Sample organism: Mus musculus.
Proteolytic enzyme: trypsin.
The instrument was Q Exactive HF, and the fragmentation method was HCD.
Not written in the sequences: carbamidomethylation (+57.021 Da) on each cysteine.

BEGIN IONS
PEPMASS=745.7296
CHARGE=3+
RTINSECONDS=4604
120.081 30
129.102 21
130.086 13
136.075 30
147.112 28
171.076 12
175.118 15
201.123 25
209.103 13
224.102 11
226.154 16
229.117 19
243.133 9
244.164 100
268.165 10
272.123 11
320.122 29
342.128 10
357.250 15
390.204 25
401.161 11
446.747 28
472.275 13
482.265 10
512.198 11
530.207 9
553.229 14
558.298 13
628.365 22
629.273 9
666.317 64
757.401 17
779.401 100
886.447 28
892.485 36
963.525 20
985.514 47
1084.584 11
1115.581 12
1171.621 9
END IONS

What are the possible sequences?
AHETNLLIATSVVEEGVDIPK
Assignment confidence: 99%
Other candidates: n/a

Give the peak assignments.
147.112 y1+, 244.164 y2+, 357.250 y3+, 472.275 y4+, 628.365 y6+, 757.401 y7+, 886.447 y8+, 985.514 y9+, 1084.584 y10+, 1171.621 y11+, 209.103 b2+, 553.229 b5+, 666.317 b6+, 779.401 b7+, 390.204 b7++, 892.485 b8+, 446.747 b8++, 963.525 b9+, 482.265 b9++, 129.102 y1-H2O+, 130.086 y1-NH3+, 226.154 y2-H2O+, 201.123 internal VE-CO, 229.117 internal VE, 272.123 internal GVD